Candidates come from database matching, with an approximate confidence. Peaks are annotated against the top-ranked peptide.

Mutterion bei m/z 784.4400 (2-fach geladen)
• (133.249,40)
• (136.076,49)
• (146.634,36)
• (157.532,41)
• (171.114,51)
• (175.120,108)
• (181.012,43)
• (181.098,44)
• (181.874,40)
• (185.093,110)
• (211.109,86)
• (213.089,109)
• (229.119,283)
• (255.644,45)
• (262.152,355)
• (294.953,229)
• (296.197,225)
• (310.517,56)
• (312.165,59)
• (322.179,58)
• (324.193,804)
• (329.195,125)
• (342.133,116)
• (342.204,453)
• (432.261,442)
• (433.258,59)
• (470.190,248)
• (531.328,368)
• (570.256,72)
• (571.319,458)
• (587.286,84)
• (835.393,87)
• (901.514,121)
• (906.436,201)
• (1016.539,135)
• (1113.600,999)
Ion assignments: int GI = 171.114, y1 = 175.120, int PD-CO = 185.093, b2-H2O = 211.109, int PD = 213.089, b2 = 229.119, y2 = 262.152, b3-H2O = 324.193, int PDE = 342.133, b3 = 342.204, y4 = 432.261, int PDEQ = 470.190, y5 = 531.328, y8 = 901.514, y9 = 1016.539, y10 = 1113.600
Proposed sequence: [Acetyl]-VSLLPDEQIVGISR (confidence 99%)
Modified residues: acetylation on the N-terminus; Chemical formula: C69H118N18O23; Precursor error: +2.4 ppm; Intensity explained: 70%; Stretches of unproven order: V1-S2, E7-I9, G11-I12

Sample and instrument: The sample was prepared from Homo sapiens. Proteins were digested with trypsin. Method used for fragmentation: HCD.